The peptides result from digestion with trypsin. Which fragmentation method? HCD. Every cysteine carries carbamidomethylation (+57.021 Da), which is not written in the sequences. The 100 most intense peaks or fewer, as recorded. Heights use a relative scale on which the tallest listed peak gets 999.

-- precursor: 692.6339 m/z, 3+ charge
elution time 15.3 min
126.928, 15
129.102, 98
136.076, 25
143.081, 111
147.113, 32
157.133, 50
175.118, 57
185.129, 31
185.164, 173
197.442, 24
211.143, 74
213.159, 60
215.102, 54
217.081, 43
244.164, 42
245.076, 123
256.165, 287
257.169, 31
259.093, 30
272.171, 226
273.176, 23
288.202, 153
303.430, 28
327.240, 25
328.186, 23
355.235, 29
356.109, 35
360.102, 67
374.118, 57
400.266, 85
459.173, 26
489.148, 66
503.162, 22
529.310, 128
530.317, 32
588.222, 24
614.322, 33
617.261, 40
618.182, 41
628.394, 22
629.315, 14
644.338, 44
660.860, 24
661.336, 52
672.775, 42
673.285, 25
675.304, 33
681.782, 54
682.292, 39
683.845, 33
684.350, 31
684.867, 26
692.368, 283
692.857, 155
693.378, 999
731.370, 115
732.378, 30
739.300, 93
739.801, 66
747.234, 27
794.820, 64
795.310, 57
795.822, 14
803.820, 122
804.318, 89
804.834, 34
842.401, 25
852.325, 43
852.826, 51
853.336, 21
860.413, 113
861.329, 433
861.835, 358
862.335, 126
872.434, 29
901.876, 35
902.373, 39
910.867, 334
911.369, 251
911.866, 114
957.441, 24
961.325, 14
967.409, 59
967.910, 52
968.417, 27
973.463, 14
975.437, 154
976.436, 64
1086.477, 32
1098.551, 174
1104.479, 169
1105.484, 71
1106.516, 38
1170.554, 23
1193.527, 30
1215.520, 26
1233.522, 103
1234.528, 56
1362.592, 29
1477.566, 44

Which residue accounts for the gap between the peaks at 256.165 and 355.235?
The spacing comes out at 99.070. That corresponds to valine (V), residue mass 99.068.

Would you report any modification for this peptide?
No.

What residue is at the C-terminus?
R = arginine.

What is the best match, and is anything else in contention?
AAIVDEDEEEDESDEKPR
Estimated confidence: confident, 99%
Also possible: nothing close

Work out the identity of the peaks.
- 175.118: y(1)
- 272.171: y(2)
- 400.266: y(3)
- 529.310: y(4)
- 644.338: y(5)
- 731.370: y(6)
- 860.413: y(7)
- 975.437: y(8)
- 1104.479: y(9)
- 1233.522: y(10)
- 617.261: y(10)²⁺
- 681.782: y(11)²⁺
- 739.300: y(12)²⁺
- 803.820: y(13)²⁺
- 861.329: y(14)²⁺
- 910.867: y(15)²⁺
- 967.409: y(16)²⁺
- 143.081: b(2)
- 256.165: b(3)
- 355.235: b(4)
- 842.401: y(7)-H2O
- 1086.477: y(9)-H2O
- 1215.520: y(10)-H2O
- 672.775: y(11)-H2O²⁺
- 794.820: y(13)-H2O²⁺
- 795.310: y(13)-NH3²⁺
- 852.325: y(14)-H2O²⁺
- 852.826: y(14)-NH3²⁺
- 327.240: a(4)
- 157.133: internal AI-CO
- 185.129: internal AI
- 185.164: internal IV-CO
- 213.159: internal IV
- 215.102: internal VD
- 217.081: internal ES
- 245.076: internal DE
- 259.093: internal EE
- 328.186: internal IVD
- 356.109: internal EDE-H2O
- 360.102: internal DED
- 374.118: internal EDE
- 459.173: internal VDED
- 489.148: internal DEDE
- 503.162: internal EDEE
- 257.169: b(3) 13C
- 273.176: y(2) 13C
- 530.317: y(4) 13C
- 732.378: y(6) 13C
- 739.801: y(12)²⁺ 13C
- 804.318: y(13)²⁺ 13C
- 861.835: y(14)²⁺ 13C
- 862.335: y(14)²⁺ 13C2
- 911.369: y(15)²⁺ 13C
- 911.866: y(15)²⁺ 13C2
- 967.910: y(16)²⁺ 13C
- 968.417: y(16)²⁺ 13C2
- 976.436: y(8) 13C
- 1105.484: y(9) 13C
- 1234.528: y(10) 13C

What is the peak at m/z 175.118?
Ion: y(1). m/z: 175.118. Corresponds to the last residue (R), charge 1+.

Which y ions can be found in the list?
y1, y2, y3, y4, y5, y6, y7, y8, y9, y10, y11, y12, y13, y14, y15 and y16.

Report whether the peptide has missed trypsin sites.
It has none.